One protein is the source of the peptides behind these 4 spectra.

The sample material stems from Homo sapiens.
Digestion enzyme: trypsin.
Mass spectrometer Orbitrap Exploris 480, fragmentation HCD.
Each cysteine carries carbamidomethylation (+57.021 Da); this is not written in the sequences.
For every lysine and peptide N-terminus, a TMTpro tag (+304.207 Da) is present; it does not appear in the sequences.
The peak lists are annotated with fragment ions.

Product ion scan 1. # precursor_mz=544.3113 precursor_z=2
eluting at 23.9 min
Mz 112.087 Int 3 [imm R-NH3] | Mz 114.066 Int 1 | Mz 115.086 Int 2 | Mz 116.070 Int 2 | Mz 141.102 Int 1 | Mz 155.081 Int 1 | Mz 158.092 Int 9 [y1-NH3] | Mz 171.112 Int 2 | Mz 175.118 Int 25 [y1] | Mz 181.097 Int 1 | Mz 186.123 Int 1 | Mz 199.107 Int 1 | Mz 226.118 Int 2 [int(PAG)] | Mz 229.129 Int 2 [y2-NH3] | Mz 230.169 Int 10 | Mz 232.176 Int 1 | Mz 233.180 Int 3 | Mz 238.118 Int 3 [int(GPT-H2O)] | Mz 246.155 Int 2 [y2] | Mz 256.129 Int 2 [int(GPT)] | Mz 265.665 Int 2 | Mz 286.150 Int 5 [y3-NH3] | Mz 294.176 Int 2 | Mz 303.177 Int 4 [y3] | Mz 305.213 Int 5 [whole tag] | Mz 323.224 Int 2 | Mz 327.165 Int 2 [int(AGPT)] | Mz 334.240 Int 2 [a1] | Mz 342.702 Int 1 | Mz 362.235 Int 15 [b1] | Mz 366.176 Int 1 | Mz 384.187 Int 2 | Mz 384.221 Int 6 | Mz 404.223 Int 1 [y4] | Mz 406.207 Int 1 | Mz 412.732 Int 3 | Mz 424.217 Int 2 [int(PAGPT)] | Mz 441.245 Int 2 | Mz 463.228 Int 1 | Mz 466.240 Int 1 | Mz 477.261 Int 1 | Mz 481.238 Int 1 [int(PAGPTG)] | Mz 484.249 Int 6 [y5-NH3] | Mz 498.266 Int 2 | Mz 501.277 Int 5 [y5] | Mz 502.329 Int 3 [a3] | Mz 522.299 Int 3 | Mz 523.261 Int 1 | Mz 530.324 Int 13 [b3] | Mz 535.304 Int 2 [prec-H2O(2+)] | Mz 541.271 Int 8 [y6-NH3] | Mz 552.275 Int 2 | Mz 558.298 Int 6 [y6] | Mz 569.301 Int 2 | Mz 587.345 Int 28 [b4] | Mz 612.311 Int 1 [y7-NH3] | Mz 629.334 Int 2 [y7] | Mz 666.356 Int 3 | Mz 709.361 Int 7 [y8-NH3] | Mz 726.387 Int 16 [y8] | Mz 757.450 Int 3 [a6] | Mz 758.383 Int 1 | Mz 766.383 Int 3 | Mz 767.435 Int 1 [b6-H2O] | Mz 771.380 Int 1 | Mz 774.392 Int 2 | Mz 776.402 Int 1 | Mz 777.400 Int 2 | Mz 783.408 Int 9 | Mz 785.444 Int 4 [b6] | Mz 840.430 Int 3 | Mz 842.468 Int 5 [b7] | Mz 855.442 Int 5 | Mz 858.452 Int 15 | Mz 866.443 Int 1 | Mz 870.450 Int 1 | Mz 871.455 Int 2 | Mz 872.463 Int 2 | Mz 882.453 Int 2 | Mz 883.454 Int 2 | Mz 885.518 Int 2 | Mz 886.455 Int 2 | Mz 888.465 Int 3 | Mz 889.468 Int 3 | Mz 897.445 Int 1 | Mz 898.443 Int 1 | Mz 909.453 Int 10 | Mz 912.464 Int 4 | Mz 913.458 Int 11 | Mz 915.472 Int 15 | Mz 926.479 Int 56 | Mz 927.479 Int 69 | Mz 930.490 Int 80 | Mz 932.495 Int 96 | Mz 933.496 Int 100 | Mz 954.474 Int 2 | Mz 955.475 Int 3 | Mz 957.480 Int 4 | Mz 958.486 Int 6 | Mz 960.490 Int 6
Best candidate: GPAGPTGAR
Est. probability: 99%

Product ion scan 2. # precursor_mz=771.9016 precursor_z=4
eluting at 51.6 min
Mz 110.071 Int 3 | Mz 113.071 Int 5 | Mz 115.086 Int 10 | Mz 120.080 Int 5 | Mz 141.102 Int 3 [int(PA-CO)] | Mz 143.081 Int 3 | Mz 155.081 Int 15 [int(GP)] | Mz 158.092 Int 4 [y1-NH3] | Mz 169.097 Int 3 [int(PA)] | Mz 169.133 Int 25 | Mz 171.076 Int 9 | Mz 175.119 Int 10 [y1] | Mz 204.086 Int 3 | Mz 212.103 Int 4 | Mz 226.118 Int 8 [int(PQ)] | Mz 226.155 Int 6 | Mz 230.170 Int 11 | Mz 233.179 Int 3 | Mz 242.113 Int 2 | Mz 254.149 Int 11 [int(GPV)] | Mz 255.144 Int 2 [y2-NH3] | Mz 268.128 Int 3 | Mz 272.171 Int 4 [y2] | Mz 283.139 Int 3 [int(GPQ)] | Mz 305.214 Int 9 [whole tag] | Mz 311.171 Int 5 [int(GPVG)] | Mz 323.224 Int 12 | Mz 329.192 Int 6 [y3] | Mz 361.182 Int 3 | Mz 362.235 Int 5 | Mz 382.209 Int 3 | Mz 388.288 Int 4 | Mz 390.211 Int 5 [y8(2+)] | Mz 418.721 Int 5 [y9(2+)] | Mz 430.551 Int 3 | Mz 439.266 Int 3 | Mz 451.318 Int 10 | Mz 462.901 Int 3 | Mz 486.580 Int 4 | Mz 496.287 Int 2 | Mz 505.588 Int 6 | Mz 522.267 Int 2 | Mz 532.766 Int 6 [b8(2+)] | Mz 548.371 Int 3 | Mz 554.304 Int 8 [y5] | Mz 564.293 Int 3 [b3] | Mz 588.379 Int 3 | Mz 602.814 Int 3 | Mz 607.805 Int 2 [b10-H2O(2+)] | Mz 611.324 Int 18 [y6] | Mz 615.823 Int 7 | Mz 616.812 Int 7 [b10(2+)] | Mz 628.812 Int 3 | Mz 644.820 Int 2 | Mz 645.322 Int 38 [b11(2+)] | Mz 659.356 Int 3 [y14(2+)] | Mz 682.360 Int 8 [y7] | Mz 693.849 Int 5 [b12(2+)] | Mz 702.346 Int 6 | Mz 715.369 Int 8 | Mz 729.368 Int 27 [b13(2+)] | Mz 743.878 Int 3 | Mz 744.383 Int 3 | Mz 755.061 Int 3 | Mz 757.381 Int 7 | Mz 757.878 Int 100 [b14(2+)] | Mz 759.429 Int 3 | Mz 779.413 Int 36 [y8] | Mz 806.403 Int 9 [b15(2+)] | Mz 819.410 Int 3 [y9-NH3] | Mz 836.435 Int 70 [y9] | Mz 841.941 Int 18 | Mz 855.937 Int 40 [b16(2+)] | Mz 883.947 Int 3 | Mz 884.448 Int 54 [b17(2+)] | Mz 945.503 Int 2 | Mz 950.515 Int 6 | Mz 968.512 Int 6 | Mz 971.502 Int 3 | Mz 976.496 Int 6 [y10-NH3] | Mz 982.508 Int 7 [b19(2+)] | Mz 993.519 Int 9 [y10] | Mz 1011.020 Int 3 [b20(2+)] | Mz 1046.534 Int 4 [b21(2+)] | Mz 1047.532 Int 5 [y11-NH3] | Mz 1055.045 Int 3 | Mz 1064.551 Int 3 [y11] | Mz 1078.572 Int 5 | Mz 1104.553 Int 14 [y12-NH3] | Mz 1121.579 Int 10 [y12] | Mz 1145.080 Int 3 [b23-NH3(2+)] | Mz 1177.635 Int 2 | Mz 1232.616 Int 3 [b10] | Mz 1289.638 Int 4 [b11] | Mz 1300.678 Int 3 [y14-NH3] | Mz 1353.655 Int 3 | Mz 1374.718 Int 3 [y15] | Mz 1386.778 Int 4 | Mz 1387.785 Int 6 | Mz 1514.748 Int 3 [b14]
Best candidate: SGDRGETGPAGPAGPVGPVGAR[Deamidated]GPAGPQGPR
Est. probability: 90%

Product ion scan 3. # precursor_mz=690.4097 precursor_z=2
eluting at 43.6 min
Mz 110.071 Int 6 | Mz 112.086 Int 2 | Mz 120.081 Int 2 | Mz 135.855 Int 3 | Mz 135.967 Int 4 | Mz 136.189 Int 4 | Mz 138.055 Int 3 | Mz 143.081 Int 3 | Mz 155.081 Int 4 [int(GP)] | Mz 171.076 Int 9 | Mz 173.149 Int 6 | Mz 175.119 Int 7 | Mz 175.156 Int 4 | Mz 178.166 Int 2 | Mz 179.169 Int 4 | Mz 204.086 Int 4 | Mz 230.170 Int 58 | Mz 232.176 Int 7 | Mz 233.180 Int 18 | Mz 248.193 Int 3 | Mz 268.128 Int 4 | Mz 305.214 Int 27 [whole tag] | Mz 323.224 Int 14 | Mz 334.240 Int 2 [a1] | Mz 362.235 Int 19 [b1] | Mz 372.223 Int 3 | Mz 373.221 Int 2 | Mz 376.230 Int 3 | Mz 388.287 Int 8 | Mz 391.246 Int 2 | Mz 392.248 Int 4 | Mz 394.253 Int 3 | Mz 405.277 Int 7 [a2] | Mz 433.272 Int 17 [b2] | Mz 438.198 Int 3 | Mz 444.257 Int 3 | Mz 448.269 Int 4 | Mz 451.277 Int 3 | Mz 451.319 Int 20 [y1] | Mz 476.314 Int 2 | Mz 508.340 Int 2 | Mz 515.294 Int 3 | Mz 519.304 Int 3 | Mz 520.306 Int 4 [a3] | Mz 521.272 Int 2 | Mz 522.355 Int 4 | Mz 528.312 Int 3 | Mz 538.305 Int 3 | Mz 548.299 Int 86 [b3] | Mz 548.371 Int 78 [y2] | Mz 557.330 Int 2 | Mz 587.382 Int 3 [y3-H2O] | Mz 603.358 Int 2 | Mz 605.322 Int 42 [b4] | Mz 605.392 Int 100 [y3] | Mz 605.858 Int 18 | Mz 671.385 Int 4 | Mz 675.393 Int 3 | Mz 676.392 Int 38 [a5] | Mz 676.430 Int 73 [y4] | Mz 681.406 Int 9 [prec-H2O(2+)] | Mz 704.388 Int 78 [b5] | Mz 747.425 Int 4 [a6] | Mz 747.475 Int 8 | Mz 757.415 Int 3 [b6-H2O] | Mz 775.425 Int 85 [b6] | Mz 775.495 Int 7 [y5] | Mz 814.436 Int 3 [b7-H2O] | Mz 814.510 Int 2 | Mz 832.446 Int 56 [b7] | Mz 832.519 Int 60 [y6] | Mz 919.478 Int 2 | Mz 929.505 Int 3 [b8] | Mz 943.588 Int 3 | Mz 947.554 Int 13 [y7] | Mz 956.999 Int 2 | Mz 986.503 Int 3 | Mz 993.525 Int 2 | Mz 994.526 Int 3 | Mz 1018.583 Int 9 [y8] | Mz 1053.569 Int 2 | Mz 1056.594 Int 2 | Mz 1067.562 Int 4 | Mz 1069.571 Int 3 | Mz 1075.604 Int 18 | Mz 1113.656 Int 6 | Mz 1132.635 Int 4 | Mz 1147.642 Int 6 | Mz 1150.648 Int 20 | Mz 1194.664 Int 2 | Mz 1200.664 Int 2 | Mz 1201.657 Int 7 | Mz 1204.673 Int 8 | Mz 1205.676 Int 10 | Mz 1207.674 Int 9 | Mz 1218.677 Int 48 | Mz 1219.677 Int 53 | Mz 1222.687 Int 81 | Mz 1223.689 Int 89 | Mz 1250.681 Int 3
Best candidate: GADGVAGPK
Est. probability: 99%

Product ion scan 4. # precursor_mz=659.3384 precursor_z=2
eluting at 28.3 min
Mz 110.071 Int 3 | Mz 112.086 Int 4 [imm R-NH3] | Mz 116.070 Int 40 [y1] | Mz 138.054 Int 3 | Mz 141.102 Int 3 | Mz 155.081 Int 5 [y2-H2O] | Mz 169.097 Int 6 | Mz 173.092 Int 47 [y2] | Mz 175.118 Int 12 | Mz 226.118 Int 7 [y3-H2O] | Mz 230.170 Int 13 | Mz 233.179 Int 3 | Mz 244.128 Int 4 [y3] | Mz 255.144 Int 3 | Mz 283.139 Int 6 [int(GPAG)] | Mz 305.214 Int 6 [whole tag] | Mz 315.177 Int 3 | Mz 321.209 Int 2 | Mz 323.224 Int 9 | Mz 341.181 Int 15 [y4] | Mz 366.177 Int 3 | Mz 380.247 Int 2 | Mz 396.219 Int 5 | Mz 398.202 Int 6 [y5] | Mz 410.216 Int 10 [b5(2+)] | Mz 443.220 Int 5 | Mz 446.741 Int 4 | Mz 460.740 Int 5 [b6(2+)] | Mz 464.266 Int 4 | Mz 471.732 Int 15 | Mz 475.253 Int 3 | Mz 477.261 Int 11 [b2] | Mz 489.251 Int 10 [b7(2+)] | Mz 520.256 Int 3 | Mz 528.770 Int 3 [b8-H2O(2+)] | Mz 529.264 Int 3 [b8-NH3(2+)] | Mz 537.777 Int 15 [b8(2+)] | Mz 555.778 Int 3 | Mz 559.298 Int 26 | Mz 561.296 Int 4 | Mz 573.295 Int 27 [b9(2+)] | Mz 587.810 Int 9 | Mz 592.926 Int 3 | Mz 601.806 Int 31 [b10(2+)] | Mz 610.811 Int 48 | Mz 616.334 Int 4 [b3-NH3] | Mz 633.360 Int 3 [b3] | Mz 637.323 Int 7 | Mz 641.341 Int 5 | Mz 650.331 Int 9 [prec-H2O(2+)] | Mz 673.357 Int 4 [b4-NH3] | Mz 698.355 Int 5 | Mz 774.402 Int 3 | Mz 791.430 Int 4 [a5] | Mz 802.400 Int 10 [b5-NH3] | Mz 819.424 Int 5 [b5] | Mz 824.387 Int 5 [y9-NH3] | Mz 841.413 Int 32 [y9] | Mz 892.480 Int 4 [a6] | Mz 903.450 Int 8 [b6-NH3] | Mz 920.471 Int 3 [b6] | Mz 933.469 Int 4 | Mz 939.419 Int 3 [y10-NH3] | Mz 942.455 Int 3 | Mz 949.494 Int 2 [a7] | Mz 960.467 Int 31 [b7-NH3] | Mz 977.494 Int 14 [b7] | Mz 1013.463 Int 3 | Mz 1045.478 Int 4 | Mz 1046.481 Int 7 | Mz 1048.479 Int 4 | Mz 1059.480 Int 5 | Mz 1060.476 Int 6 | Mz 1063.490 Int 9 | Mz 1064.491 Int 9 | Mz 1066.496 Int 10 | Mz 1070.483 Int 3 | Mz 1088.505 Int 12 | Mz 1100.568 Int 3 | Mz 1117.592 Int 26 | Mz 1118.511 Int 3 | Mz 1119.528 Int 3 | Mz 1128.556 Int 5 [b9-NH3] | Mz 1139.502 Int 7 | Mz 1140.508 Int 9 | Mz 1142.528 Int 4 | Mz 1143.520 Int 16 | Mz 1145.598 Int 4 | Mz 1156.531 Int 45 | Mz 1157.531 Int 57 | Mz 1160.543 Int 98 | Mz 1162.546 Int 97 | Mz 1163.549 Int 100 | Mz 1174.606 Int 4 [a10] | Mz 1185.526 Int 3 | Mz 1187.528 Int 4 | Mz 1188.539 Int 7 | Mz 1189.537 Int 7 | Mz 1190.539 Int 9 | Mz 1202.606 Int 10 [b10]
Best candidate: GDRGETGPAGP
Est. probability: 99%

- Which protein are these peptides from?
  Collagen alpha-1(I) chain (COL1A1, P02452).

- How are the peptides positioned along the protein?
  GADGVAGPK (497-505), GPAGPTGAR (788-796), GDRGETGPAGP (1034-1044), SGDRGETGPAGPAGPVGPVGARGPAGPQGPR (1063-1093).

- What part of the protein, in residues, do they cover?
  4% of the sequence (60 out of 1464 residues).